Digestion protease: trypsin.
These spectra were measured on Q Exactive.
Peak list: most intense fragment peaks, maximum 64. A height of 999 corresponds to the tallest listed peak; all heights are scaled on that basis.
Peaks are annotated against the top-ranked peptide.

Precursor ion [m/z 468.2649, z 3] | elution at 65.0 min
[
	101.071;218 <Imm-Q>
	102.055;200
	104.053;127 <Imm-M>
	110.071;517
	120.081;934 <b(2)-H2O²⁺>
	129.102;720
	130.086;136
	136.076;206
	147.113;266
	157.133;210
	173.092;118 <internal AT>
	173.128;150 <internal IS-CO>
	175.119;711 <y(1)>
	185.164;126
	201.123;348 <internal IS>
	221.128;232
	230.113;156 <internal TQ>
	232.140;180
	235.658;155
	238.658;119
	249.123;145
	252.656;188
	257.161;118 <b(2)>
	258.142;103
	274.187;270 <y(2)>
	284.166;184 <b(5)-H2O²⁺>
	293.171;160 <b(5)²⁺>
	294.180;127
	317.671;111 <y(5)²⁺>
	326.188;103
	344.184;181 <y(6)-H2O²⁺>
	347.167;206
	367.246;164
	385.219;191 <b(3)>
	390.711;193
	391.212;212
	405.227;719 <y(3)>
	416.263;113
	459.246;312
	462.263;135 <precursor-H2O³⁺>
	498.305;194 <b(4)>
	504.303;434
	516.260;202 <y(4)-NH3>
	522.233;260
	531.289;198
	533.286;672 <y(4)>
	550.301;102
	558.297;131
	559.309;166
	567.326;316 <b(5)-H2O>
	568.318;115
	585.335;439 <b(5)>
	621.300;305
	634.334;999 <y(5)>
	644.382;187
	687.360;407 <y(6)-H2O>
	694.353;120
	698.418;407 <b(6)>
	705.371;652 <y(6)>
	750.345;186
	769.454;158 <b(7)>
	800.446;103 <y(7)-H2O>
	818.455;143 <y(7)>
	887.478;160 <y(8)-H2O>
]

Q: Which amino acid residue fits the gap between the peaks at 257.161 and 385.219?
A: The spacing of 128.058 matches glutamine (Q), whose residue mass is 128.059.

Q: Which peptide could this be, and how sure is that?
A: KQQISLATQMVR
Confidence: 99%
Likely also present: RPLHFEVMSER/3 at m/z 467.57, with 367.246 -> b(3); 504.303 -> b(4); 522.233 -> y(4); 621.300 -> y(5); 750.345 -> y(6)